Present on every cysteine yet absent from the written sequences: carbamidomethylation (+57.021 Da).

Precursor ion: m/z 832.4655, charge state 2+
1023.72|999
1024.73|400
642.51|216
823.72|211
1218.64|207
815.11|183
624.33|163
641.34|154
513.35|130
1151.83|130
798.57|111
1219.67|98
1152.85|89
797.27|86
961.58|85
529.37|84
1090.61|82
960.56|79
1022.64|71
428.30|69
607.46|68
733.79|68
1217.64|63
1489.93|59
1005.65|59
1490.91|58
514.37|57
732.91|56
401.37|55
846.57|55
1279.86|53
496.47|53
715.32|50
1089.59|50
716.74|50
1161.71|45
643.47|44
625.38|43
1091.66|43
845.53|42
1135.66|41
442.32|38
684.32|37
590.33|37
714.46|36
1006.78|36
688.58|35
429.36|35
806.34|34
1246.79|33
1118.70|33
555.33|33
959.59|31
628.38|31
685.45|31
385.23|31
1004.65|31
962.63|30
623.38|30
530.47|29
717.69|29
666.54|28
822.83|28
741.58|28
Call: AQANQQPQGVLQLLR
Match probability: 0.99
Could also be: n/a
PTMs: none
Chemical formula: C71H122N24O22
Monoisotopic mass: 1662.9166 Da
Precursor mass error: -0.1 ppm
Explained intensity: 63%
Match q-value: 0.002
Protein match: Flagellin (HNR31_001396, A0A7W0BXJ9)
Residues: 256-270
Protein's organism: Thermaerobacillus caldiproteolyticus
Neutral mass: 1662.916 Da
Order not fixed by the main ion series: Q2-N4, P7-Q8
Assignments:
y3: 401.37
y4: 529.37
y5: 642.51
y6: 741.58
y7: 798.57
y9: 1023.72
y10: 1151.83
y11: 1279.86
y14++: 797.27
b4: 385.23
b5: 513.35
b6: 641.34
b10: 1022.64
b11: 1135.66
b14: 1489.93
b6-H2O: 623.38
b6-NH3: 624.33
b10-H2O: 1004.65
b11-NH3: 1118.70
b12-NH3: 1246.79
p-H2O++: 823.72
b5 M+1: 514.37
y4 M+1: 530.47
b6-NH3 M+1: 625.38
y5 M+1: 643.47
y9 M+1: 1024.73
y10 M+1: 1152.85
b14 M+1: 1490.91

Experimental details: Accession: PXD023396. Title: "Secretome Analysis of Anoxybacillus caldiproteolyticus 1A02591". Sample species: Thermaerobacillus caldiproteolyticus. The sample: strain: 1A02591; material: culture supernatant (secretome); medium: casein medium (0.3% casein, 0.2% yeast extract, artificial seawater, pH 7.5); time: 12 h growth at 55°C; extract: TCA/acetone precipitated proteins, trypsin digest; genome: JAEILW000000000. Digestion: trypsin. Instrument: LTQ Orbitrap Elite, CID. Expect fragment mass errors of up to 0.5 m/z.